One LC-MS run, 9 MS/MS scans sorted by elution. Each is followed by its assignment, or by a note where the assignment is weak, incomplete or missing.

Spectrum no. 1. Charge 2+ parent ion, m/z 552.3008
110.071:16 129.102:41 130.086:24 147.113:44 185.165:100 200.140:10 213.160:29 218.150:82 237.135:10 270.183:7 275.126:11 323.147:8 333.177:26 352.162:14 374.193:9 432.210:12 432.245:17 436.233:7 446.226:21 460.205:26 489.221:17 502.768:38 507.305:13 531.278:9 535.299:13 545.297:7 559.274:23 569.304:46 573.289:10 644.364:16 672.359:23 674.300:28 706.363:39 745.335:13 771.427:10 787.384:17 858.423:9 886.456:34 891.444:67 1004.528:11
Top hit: VLGQHHVDAK, confident
Explained peaks:
| m/z | ion |
|---|---|
| 110.071 | imm(H) |
| 129.102 | y1-H2O+ |
| 130.086 | y1-NH3+ |
| 147.113 | y1+ |
| 185.165 | a2+ |
| 200.140 | y2-H2O+ |
| 213.160 | b2+ |
| 218.150 | y2+ |
| 237.135 | int. HV |
| 270.183 | b3+ |
| 275.126 | int. HH |
| 323.147 | int. GQH |
| 333.177 | y3+ |
| 352.162 | int. HVD |
| 374.193 | int. HHV |
| 432.245 | y4+ |
| 436.233 | int. LGQH |
| 446.226 | y8++ |
| 460.205 | int. GQHH |
| 489.221 | int. HHVD |
| 502.768 | y9++ |
| 507.305 | a5+ |
| 535.299 | b5+ |
| 569.304 | y5+ |
| 644.364 | a6+ |
| 672.359 | b6+ |
| 706.363 | y6+ |
| 771.427 | b7+ |
| 886.456 | b8+ |
| 891.444 | y8+ |
| 1004.528 | y9+ |

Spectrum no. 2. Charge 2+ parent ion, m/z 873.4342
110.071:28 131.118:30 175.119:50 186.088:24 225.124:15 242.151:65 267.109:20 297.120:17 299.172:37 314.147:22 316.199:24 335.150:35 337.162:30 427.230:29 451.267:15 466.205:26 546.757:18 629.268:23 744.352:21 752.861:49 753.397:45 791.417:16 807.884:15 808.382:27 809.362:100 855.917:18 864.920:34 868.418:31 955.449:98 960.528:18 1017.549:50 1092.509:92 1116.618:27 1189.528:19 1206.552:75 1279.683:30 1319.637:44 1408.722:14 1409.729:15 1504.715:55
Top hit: IQGQLNHSDSSQYIR, confident
Explained peaks:
| m/z | ion |
|---|---|
| 110.071 | imm(H) |
| 175.119 | y1+ |
| 186.088 | int. QG |
| 225.124 | b2-NH3+ |
| 242.151 | b2+ |
| 299.172 | b3+ |
| 314.147 | int. QGQ |
| 427.230 | b4+ |
| 451.267 | y3+ |
| 546.757 | y9++ |
| 744.352 | y13-NH3++ |
| 752.861 | y13++ |
| 753.397 | y6+ |
| 791.417 | b7+ |
| 807.884 | y14-H2O++ |
| 808.382 | y14-NH3++ |
| 864.920 | precursor-NH3++ |
| 868.418 | y7+ |
| 955.449 | y8+ |
| 1092.509 | y9+ |
| 1189.528 | y10-NH3+ |
| 1206.552 | y10+ |
| 1319.637 | y11+ |
| 1504.715 | y13+ |

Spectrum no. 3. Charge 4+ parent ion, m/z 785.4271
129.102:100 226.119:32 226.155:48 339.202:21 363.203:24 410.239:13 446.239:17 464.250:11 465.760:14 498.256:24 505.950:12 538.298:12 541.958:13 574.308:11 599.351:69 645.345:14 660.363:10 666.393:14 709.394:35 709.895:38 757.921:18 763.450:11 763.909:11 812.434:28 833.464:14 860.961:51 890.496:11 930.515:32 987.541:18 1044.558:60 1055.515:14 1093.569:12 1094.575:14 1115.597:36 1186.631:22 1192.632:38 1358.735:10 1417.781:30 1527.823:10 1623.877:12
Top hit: PKPQLAQKPSQDVPPPATAAAGGPPHPQLNK isolated at M+1, probable
Explained peaks:
| m/z | ion |
|---|---|
| 129.102 | y1-H2O+ |
| 226.119 | int. PQ |
| 226.155 | b2+ |
| 339.202 | int. PQL |
| 363.203 | int. PPPA |
| 410.239 | int. PQLA |
| 464.250 | int. PPPAT |
| 465.760 | y8++ |
| 538.298 | int. PQLAQ |
| 541.958 | y17+++ |
| 574.308 | y18+++ |
| 599.351 | y5+ |
| 666.393 | int. PQLAQK |
| 709.394 | b13++ |
| 709.895 | b13++ iso1 |
| 757.921 | b14++ |
| 763.450 | b7+ |
| 763.909 | y16++ |
| 812.434 | y17++ |
| 833.464 | y7+ |
| 860.961 | y18++ |
| 890.496 | b17++ |
| 930.515 | y8+ |
| 987.541 | y9+ |
| 1044.558 | y10+ |
| 1115.597 | y11+ |
| 1186.631 | y12+ |
| 1192.632 | b25-H2O++ |
| 1417.781 | b13+ |
| 1623.877 | y17+ |

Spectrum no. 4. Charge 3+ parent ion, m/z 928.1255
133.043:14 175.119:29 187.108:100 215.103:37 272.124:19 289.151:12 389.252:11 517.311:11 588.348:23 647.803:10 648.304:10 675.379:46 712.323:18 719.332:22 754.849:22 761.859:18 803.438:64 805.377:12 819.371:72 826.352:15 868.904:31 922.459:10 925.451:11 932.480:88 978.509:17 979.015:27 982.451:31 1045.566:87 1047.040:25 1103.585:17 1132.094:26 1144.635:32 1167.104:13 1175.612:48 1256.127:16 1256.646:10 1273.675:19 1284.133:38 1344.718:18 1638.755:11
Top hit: DVGC[+57.0215]SGLHRPQTEAEVLEQSAQTLR isolated at M+1, probable
Explained peaks:
| m/z | ion |
|---|---|
| 133.043 | imm(C(cam)) |
| 175.119 | y1+ |
| 187.108 | a2+ |
| 215.103 | b2+ |
| 272.124 | b3+ |
| 389.252 | y3+ |
| 517.311 | y4+ |
| 588.348 | y5+ |
| 675.379 | y6+ |
| 719.332 | b13++ |
| 754.849 | b14++ |
| 803.438 | y7+ |
| 819.371 | b15++ |
| 826.352 | b8+ |
| 868.904 | b16++ |
| 925.451 | b17++ |
| 932.480 | y8+ |
| 978.509 | y17++ |
| 979.015 | y17++ iso1 |
| 982.451 | b9+ |
| 1045.566 | y9+ |
| 1047.040 | y18++ |
| 1103.585 | y19++ |
| 1132.094 | y20++ |
| 1144.635 | y10+ |
| 1167.104 | y21-NH3++ |
| 1175.612 | y21++ |
| 1256.646 | y11-NH3+ |
| 1273.675 | y11+ |
| 1284.133 | y23++ |
| 1344.718 | y12+ |

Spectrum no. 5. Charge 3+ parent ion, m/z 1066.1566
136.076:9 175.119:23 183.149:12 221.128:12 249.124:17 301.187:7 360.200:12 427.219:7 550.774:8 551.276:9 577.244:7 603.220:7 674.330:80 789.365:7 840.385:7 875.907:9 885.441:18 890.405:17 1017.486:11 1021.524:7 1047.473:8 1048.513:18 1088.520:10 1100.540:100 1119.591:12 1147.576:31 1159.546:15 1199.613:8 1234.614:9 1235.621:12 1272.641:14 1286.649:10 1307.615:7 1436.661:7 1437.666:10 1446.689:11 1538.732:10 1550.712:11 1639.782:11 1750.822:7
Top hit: RLEDQATAYVC[+57.0215]ENQAC[+57.0215]SVPITDPC[+57.0215]ELR isolated at M+1, probable
Explained peaks:
| m/z | ion |
|---|---|
| 136.076 | imm(Y) |
| 175.119 | y1+ |
| 249.124 | b4-NH3++ |
| 427.219 | int. PITD |
| 550.774 | y9++ |
| 551.276 | y9++ iso1 |
| 674.330 | y5+ |
| 789.365 | y6+ |
| 885.441 | b8+ |
| 890.405 | y7+ |
| 1048.513 | b9+ |
| 1100.540 | y9+ |
| 1147.576 | b10+ |
| 1199.613 | y10+ |
| 1286.649 | y11+ |
| 1307.615 | b11+ |
| 1436.661 | b12+ |
| 1437.666 | b12+ iso1 |
| 1446.689 | y12+ |
| 1550.712 | b13+ |

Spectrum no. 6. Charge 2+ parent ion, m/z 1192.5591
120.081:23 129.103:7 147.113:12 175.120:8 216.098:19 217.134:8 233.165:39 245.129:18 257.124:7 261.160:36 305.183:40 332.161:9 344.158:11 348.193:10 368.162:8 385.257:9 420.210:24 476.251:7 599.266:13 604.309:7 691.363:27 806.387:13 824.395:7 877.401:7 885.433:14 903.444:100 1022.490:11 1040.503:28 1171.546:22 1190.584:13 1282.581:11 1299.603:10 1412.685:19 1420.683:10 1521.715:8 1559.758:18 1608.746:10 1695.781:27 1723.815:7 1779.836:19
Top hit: LFSQQGYFLQMHPDGTIDGTK isolated at M+1, probable
Explained peaks:
| m/z | ion |
|---|---|
| 120.081 | imm(F) |
| 129.103 | y1-H2O+ |
| 147.113 | y1+ |
| 216.098 | int. SQ |
| 233.165 | a2+ |
| 257.124 | int. QQ |
| 261.160 | b2+ |
| 305.183 | y3+ |
| 344.158 | int. SQQ |
| 348.193 | b3+ |
| 368.162 | int. GYF |
| 420.210 | y4+ |
| 476.251 | b4+ |
| 599.266 | int. PDGTID |
| 604.309 | b5+ |
| 691.363 | y7+ |
| 806.387 | y8+ |
| 824.395 | b7+ |
| 885.433 | y9-H2O+ |
| 903.444 | y9+ |
| 1022.490 | y10-H2O+ |
| 1040.503 | y10+ |
| 1171.546 | y11+ |
| 1282.581 | y12-NH3+ |
| 1299.603 | y12+ |
| 1412.685 | y13+ |
| 1559.758 | y14+ |
| 1779.836 | y16+ |

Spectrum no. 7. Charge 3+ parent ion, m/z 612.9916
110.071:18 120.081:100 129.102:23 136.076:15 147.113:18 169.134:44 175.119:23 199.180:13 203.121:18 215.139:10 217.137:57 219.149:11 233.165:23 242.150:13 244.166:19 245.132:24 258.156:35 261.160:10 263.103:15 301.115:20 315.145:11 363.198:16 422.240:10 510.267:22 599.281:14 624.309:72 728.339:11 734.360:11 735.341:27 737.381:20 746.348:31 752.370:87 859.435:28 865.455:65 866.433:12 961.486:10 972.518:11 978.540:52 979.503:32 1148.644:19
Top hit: LFN[+0.9840]GQQGIIIQNFSTR, probable; alternatively LFNGQ[+0.9840]QGIIIQNFSTR, unlikely; alternatively LFNGQQ[+0.9840]GIIIQNFSTR, unlikely
Positional isomers that this scan does not fully resolve.
Explained peaks (best match):
| m/z | ion |
|---|---|
| 120.081 | imm(F) |
| 175.119 | y1+ |
| 233.165 | a2+ |
| 242.150 | int. IQ |
| 258.156 | y2-H2O+ |
| 261.160 | b2+ |
| 263.103 | int. FN[+0.9840] |
| 301.115 | int. N[+0.9840]GQ |
| 363.198 | y3+ |
| 510.267 | y4+ |
| 624.309 | y5+ |
| 728.339 | b7-H2O+ |
| 734.360 | y6-H2O+ |
| 735.341 | y6-NH3+ |
| 746.348 | b7+ |
| 752.370 | y6+ |
| 859.435 | b8+ |
| 865.455 | y7+ |
| 972.518 | b9+ |
| 978.540 | y8+ |
| 1148.644 | y10+ |

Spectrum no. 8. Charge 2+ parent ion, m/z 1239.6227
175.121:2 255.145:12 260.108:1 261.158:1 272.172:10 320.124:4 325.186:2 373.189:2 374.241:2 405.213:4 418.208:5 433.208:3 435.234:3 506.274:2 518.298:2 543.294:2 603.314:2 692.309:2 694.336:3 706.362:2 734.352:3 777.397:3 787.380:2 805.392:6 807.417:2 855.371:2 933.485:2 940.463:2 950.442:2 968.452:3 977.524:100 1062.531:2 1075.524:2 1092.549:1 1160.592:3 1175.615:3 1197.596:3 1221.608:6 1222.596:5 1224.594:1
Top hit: LTQTSSTEQLN[+0.9840]VLETETEVLNK, unlikely; alternatively LTQTSSTEQ[+0.9840]LNVLETETEVLNK, unlikely
Positional isomers that this scan does not fully resolve.
Explained peaks (best match):
| m/z | ion |
|---|---|
| 261.158 | y2+ |
| 325.186 | b3-H2O+ |
| 374.241 | y3+ |
| 807.417 | y14-NH3++ |
| 933.485 | y8+ |
| 1062.531 | y9+ |
| 1175.615 | y10+ |

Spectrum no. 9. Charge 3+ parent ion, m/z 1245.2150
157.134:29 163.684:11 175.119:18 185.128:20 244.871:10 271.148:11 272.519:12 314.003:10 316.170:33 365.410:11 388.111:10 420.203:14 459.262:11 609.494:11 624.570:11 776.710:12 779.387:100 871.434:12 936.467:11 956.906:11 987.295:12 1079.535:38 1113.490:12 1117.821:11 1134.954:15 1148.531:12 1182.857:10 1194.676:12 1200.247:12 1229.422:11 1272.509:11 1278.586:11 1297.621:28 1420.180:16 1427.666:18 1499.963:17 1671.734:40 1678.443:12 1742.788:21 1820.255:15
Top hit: AIMMASQSLMC[+57.0215]GHQDVMVAGGMESMSNVPYVMNR isolated at M+1, probable
Explained peaks:
| m/z | ion |
|---|---|
| 157.134 | a2+ |
| 175.119 | y1+ |
| 185.128 | b2+ |
| 316.170 | b3+ |
| 420.203 | y3+ |
| 459.262 | int. VPYV |
| 779.387 | y6+ |
| 1079.535 | y9+ |
| 1297.621 | y11+ |
| 1671.734 | y15+ |
| 1742.788 | y16+ |

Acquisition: The sample was taken from Homo sapiens. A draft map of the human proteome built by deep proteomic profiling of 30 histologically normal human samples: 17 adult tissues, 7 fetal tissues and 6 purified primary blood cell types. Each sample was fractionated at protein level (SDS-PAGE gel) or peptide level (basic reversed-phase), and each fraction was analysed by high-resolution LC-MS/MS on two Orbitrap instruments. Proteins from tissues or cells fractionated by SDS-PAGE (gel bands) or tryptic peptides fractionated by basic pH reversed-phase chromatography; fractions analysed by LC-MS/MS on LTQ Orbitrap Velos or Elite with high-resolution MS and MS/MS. The sample: clinical group: histologically normal; time: adult; material: frontal cortex; extract: basic reversed-phase peptide fractionation; method: basic reversed-phase fractionation, LTQ Orbitrap Elite; fraction: 02. Digestion protease: trypsin. Peptides were fragmented with HCD.